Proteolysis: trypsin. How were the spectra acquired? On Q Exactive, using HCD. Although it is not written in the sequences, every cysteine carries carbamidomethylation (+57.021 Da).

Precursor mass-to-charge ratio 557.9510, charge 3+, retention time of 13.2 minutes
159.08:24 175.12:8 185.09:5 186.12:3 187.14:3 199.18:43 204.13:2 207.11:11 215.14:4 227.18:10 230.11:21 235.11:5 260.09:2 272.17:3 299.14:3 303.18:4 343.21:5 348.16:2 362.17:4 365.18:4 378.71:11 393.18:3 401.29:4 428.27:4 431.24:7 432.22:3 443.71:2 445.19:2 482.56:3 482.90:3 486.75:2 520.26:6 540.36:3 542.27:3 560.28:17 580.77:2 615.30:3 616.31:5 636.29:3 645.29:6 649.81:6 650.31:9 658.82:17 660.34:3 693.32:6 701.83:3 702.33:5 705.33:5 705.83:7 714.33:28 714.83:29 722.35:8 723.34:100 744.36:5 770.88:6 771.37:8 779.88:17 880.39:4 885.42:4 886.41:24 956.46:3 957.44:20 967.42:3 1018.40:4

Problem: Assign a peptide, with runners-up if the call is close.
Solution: LIESQETDRGDRPR (almost certain)

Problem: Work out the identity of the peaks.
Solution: 723.34 -> y12(2+), 199.18 -> a2, 714.83 -> y12-NH3(2+), 714.33 -> y12-H2O(2+), 658.82 -> y11(2+), 779.88 -> y13(2+), 378.71 -> y6(2+), 227.18 -> b2, 650.31 -> y11-NH3(2+), 175.12 -> y1, 771.37 -> y13-NH3(2+), 520.26 -> y13(3+), 770.88 -> y13-H2O(2+), 649.81 -> y11-H2O(2+), 428.27 -> y3, 272.17 -> y2, 542.27 -> y9-H2O(2+), 482.90 -> y12(3+) iso1, 482.56 -> y12(3+), 615.30 -> y10(2+), 486.75 -> y8(2+)